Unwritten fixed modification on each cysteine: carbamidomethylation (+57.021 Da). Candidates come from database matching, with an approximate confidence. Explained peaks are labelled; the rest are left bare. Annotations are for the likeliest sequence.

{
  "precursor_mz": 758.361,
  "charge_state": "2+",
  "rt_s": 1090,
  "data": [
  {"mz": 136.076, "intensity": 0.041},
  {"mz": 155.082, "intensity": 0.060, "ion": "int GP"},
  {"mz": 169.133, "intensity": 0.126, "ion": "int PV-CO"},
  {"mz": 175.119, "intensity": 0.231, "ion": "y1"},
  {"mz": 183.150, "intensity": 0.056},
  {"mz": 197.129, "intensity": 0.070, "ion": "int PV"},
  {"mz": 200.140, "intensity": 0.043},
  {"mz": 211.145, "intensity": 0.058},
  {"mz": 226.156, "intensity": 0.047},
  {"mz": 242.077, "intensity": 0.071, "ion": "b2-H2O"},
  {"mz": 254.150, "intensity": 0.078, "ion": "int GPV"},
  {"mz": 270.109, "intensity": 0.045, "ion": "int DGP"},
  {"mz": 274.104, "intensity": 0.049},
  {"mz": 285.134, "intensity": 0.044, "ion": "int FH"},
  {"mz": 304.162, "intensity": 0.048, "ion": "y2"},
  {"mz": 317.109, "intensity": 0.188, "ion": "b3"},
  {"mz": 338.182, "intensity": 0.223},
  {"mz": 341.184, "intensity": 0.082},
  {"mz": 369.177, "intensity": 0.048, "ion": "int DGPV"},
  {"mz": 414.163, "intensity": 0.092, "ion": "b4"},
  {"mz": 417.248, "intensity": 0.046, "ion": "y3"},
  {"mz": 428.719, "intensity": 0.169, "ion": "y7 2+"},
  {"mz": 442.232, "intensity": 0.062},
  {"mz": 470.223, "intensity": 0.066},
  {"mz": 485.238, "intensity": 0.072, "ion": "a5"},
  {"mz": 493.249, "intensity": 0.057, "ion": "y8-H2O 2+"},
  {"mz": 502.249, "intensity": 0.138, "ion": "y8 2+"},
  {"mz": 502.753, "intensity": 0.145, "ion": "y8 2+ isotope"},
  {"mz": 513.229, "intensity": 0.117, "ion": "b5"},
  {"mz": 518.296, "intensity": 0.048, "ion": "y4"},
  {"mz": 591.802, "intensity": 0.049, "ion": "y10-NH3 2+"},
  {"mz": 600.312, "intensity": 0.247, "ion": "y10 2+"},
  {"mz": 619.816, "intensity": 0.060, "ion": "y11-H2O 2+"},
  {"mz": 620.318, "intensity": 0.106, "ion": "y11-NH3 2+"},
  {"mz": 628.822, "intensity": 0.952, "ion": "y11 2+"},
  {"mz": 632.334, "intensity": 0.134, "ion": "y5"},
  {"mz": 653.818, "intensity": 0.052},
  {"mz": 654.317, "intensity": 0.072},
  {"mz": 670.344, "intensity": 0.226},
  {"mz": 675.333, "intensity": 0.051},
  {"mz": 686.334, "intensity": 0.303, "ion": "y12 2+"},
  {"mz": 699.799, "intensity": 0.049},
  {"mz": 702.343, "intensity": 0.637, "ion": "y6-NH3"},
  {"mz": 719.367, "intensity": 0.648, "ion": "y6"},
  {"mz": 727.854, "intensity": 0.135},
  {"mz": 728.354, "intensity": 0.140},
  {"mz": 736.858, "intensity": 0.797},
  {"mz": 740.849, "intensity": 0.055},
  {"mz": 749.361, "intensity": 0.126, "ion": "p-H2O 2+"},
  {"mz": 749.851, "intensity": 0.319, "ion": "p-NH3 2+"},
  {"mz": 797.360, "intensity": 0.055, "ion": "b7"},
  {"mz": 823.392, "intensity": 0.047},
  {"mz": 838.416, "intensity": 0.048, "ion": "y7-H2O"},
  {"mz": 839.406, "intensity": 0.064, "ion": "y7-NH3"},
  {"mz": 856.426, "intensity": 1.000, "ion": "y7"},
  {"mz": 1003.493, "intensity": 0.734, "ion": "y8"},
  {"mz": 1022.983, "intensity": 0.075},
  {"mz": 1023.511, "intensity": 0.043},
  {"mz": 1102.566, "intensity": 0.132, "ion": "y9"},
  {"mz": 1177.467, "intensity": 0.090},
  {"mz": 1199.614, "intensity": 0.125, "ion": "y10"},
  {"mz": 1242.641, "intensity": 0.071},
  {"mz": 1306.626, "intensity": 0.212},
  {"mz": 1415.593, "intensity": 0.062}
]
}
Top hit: [Carbamyl]-TDGPVFHSNTLER (secure, 99%)
Formula: C64H98N20O23
Source protein: Angiomotin (AMOT, Q4VCS5)
Organism: Homo sapiens
Neutral mass: 1514.707 Da

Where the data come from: Sample source (organism): Homo sapiens. The sample: run type: fraction series; strain: HEK293; material: cells; fraction: 07. The peptides result from digestion with trypsin. Peptides were fragmented with HCD.